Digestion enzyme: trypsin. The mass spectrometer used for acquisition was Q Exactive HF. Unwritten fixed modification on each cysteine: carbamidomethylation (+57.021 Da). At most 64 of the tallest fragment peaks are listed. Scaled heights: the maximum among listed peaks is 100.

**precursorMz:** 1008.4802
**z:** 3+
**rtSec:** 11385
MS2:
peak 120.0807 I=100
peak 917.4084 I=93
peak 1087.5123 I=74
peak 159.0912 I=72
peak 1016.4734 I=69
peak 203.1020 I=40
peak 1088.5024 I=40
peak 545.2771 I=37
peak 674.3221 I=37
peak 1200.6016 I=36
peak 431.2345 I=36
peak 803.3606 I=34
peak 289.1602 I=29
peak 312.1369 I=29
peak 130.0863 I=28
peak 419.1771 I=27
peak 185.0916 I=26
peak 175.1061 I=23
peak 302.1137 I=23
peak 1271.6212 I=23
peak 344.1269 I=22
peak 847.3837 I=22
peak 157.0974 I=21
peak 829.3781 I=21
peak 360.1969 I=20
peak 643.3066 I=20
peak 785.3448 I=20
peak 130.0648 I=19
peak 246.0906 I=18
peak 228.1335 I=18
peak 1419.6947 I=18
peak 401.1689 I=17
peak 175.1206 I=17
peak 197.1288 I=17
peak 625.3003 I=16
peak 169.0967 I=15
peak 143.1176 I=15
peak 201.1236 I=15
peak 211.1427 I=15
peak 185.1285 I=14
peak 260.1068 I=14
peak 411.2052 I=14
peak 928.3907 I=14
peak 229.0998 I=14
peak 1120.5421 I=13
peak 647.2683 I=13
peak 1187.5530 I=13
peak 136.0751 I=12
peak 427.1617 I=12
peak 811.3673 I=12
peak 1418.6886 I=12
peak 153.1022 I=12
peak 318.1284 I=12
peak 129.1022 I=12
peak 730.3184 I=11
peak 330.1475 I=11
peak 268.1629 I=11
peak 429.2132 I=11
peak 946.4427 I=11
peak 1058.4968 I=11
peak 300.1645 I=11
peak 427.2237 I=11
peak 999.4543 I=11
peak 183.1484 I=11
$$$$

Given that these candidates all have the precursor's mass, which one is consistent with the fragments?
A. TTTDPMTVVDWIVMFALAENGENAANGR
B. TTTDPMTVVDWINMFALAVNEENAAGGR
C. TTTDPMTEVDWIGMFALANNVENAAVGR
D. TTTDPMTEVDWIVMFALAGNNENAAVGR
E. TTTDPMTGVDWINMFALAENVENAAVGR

Answer: B
For the b and y ions, the match counts are 6 for A, 18 for B, 4 for C, 4 for D and 4 for E.

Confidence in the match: confident, 99%
Annotation:
120.08 immonium F
159.09 immonium W
175.11 a2
175.12 y1
185.09 b2-H2O
185.13 int. AL
201.12 int. TV
203.10 b2
228.13 int. IN
229.10 int. PM
246.09 int. NM
289.16 y3
302.11 int. DW
312.14 int. PMT-H2O
318.13 int. TTD
330.15 int. PMT
344.13 int. DPM
360.20 y4
401.17 b4-H2O
419.18 b4
429.21 int. PMTV
431.23 y5
545.28 y6
643.31 int. PMTVVD
647.27 b6
674.32 y7
730.32 b7-H2O
785.34 y8-H2O
803.36 y8
829.38 b8-H2O
847.38 b8
917.41 y9
946.44 b9
999.45 y10-NH3
1016.47 y10
1087.51 y11
1200.60 y12
1271.62 y13
1418.69 y14
1419.69 y14 iso1